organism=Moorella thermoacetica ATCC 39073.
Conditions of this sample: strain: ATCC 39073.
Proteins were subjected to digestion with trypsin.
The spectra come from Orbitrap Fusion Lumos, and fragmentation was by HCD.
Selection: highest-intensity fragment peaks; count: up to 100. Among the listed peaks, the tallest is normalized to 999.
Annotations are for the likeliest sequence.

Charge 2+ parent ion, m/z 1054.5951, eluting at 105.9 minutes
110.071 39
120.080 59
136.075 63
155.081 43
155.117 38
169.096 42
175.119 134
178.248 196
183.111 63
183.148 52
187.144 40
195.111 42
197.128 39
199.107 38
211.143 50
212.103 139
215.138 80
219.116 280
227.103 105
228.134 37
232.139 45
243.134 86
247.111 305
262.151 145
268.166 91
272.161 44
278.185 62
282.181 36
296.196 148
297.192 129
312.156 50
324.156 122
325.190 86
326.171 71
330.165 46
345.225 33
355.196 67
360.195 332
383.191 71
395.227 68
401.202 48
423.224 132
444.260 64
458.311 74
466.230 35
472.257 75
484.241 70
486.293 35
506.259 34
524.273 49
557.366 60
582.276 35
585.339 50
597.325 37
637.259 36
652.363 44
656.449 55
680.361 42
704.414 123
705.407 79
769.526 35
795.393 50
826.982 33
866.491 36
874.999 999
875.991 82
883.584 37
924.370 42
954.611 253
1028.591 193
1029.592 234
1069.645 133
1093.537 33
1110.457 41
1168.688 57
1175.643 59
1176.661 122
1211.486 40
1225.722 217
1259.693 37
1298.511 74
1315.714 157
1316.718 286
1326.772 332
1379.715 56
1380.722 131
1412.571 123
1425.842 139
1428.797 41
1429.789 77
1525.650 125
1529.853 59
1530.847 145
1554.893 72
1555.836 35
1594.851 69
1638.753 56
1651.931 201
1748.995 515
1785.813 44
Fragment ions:
175.119  y1
232.139  y2
345.225  y3
458.311  y4
557.366  y5
656.449  y6
769.526  y7
883.584  y8
954.611  y9
1069.645  y10
1168.688  y11
1225.722  y12
1326.772  y13
1425.842  y14
1554.893  y15
1651.931  y16
1748.995  y17
874.999  y17++
247.111  b2
360.195  b3
704.414  y14-H2O++
866.491  y17-NH3++
183.111  b2-CH4SO
296.196  b3-CH4SO
219.116  a2
183.148  internal LP-CO
195.111  internal PP
199.107  internal PE-CO
211.143  internal LP
227.103  internal PE
228.134  internal NI
312.156  internal EVT-H2O
324.156  internal PPE
326.171  internal PEV
330.165  internal EVT
423.224  internal PPEV
484.241  internal PEVTG
524.273  internal PPEVT
Candidates:
1. M[+15.9949]VLPPEVTGVDANIVVLLGR: 99%
Theoretical neutral mass: 2107.1711 Da; Bonds covered: 18 of 19; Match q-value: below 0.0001; Measured neutral mass: 2107.176 Da